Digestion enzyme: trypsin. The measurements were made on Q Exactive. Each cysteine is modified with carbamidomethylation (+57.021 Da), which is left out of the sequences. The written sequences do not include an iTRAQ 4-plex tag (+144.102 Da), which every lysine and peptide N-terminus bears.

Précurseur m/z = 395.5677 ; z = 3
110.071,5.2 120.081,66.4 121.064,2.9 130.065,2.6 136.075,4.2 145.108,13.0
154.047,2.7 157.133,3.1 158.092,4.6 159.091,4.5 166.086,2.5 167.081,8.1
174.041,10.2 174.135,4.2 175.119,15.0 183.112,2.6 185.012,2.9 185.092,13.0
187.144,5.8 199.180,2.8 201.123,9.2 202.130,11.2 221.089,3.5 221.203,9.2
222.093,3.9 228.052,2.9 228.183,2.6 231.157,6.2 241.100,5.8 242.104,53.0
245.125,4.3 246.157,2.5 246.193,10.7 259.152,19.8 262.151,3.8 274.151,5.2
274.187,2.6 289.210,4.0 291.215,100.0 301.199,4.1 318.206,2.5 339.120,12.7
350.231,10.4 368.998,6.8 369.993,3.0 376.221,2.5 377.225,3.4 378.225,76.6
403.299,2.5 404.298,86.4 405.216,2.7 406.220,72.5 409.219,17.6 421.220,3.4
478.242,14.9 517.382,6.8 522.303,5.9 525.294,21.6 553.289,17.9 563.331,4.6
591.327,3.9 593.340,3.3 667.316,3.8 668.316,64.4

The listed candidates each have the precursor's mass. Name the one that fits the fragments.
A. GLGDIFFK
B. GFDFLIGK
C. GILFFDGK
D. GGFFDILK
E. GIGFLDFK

Answer: D

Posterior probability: 0.99
Peak labels: 120.08: imm F; 145.11: cleaved tag; 174.14: a1; 202.13: b1; 231.16: a2; 259.15: b2; 274.19: y1-NH3; 291.22: y1; 378.23: a3; 404.30: y2; 406.22: b3; 517.38: y3; 525.29: a4; 553.29: b4; 668.32: b5